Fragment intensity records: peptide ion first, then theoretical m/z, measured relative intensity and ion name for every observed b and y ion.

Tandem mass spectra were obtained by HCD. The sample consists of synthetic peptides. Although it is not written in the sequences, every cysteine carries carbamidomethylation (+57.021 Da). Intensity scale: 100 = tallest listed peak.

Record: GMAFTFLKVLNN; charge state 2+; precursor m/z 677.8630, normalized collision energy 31
133.061	53	y1
189.069	78	b2
247.104	40	y2
260.106	100	b3
360.188	12	y3
407.175	9	b4
459.256	6	y4
508.222	8	b5
587.351	35	y5
700.435	39	y6
768.375	7	b7
847.504	39	y7
896.470	6	b8
948.551	53	y8
995.538	28	b9
1095.620	16	y9
1108.622	17	b10
1166.657	8	y10
1222.665	8	b11

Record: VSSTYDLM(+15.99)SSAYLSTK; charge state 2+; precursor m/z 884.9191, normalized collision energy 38
147.113	37	y1
187.108	51	b2
248.160	40	y2
335.193	100	y3
448.277	66	y4
502.242	3	y9(2+)
611.340	51	y5
653.278	4	b6
682.377	22	y6
748.353	3	y13(2+)
769.409	26	y7
856.441	46	y8
1003.477	16	y9
1116.561	9	y10
1231.588	11	y11
1394.651	3	y12

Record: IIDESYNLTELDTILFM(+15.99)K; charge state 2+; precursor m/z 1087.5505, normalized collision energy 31
147.113	10	y1
227.175	42	b2
294.148	56	y2
342.202	50	b3
441.217	80	y3
471.245	17	b4
554.301	100	y4
558.277	12	b5
667.385	22	y5
721.340	7	b6
768.432	40	y6
835.383	23	b7
883.459	31	y7
948.467	19	b8
996.543	34	y8
1125.586	30	y9
1178.558	2	b10
1226.634	77	y10
1339.718	25	y11
1453.761	31	y12
1616.824	13	y13
1703.856	9	y14
1947.926	3	y16

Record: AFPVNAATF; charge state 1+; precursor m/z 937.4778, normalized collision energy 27
219.113	10	b2
267.134	7	y2
316.166	16	b3
338.171	4	y3
415.234	8	b4
523.251	11	y5
529.277	15	b5
600.314	51	b6
671.351	39	b7
719.372	100	y7
772.399	24	b8

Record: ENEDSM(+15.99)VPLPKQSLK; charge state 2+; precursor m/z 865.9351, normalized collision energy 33
147.113	9	y1
244.093	9	b2
260.197	3	y2
347.229	7	y3
373.135	4	b3
455.790	5	y8(2+)
475.287	9	y4
488.162	3	b4
575.194	4	b5
603.382	3	y5
622.358	3	y11(2+)
700.435	62	y6
722.230	6	b6
744.392	2	y13(2+)
813.519	6	y7
821.298	4	b7
910.572	100	y8
1009.640	14	y9
1156.676	4	y10
1243.708	5	y11
1358.735	3	y12